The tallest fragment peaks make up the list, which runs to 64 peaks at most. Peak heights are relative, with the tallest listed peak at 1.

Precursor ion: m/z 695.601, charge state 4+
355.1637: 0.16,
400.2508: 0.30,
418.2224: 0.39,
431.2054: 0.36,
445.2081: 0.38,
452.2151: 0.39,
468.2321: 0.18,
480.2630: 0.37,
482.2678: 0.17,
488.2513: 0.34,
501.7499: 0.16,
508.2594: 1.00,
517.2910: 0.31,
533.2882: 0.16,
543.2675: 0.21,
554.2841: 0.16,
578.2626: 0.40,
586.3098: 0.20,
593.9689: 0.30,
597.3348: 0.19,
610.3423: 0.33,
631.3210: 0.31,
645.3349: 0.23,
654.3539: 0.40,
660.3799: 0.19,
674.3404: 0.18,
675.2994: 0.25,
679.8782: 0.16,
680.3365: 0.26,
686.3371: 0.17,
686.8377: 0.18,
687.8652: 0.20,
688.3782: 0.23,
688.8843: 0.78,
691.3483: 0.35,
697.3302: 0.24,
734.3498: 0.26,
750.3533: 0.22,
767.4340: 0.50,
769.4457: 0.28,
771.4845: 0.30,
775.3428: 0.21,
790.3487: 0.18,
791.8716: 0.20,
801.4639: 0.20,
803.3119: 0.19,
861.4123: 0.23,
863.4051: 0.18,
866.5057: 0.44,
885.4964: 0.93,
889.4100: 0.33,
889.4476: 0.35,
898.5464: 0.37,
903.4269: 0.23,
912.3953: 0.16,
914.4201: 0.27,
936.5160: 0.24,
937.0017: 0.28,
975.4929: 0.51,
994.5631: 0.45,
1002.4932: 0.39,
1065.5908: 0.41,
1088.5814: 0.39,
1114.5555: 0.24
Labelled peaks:
y7+	767.4340
y9+	994.5631
y8+	866.5057
y10+	1065.5908
internal PNQTH	578.2626
y6+	654.3539
b8++	452.2151
b9+	1002.4932
y4+	418.2224
b6+	691.3483
y17++	889.4476
y5+	517.2910
b8+	903.4269
b14++	750.3533
y11++	597.3348
b5+	554.2841
b9++	501.7499
Peptide call: LPNQTHPDVPVGDESQAQVLHVVGDK (confidence 0.99)
Modified residues: none; Calculated monoisotopic mass: 2778.3937 Da; Explained intensity: 29%; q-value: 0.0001; Order not fixed by the main ion series: L1-T5, P7-D8, P10-E14, V23-K26

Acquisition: Sample conditions: organism: Macaca fascicularis; material: sperm. The protein sample was treated with trypsin for digestion. MS/MS acquired on timsTOF Pro.